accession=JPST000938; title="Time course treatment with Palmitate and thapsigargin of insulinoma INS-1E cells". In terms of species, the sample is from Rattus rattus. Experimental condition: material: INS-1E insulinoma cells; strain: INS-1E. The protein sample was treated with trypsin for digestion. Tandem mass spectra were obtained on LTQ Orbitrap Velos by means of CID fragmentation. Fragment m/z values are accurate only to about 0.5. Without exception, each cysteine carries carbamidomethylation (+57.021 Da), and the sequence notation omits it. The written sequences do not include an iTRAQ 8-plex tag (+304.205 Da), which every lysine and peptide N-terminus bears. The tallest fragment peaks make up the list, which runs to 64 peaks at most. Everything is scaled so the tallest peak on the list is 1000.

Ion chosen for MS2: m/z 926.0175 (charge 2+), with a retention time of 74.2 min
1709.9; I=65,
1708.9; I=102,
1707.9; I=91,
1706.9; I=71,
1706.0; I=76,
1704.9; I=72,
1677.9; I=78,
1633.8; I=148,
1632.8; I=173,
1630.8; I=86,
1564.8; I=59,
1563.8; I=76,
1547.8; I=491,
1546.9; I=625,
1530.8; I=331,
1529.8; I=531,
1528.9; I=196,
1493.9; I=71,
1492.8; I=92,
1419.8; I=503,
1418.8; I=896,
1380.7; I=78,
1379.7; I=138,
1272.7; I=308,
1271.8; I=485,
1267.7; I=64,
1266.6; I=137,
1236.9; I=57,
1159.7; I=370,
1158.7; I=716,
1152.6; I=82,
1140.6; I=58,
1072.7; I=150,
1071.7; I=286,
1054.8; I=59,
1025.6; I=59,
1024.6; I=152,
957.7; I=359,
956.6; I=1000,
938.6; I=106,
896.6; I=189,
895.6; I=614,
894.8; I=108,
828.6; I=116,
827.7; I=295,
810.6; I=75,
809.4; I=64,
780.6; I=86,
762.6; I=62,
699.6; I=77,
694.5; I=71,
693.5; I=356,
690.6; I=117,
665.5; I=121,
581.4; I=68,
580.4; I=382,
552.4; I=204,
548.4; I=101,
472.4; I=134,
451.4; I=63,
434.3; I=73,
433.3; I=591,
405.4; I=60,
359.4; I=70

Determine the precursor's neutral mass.
1850.020 Da = 2 × (m/z − 1.00728).

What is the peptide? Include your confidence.
QFLSDEQNILALR
P(correct): 99%

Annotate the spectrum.
359.4 y(3), 405.4 a(1), 433.3 b(1), 434.3 b(1) isotope, 472.4 y(4), 552.4 a(2), 580.4 b(2), 581.4 b(2) isotope, 665.5 a(3), 693.5 b(3), 694.5 b(3) isotope, 699.6 y(6), 762.6 b(4)-H2O, 780.6 b(4), 810.6 y(7)-NH3, 827.7 y(7), 828.6 y(7) isotope, 895.6 b(5), 896.6 b(5) isotope, 938.6 y(8)-H2O, 956.6 y(8), 957.7 y(8) isotope, 1024.6 b(6), 1025.6 b(6) isotope, 1054.8 y(9)-NH3, 1071.7 y(9), 1072.7 y(9) isotope, 1140.6 y(10)-H2O, 1152.6 b(7), 1158.7 y(10), 1159.7 y(10) isotope, 1266.6 b(8), 1267.7 b(8) isotope, 1271.8 y(11), 1272.7 y(11) isotope, 1379.7 b(9), 1380.7 b(9) isotope, 1418.8 y(12), 1419.8 y(12) isotope, 1492.8 b(10), 1493.9 b(10) isotope, 1546.9 b(11)-NH3, 1547.8 b(11)-NH3 isotope, 1563.8 b(11), 1564.8 b(11) isotope

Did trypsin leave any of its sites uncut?
Count: 0.

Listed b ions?
b1, b2, b3, b4, b5, b6, b7, b8, b9, b10 and b11.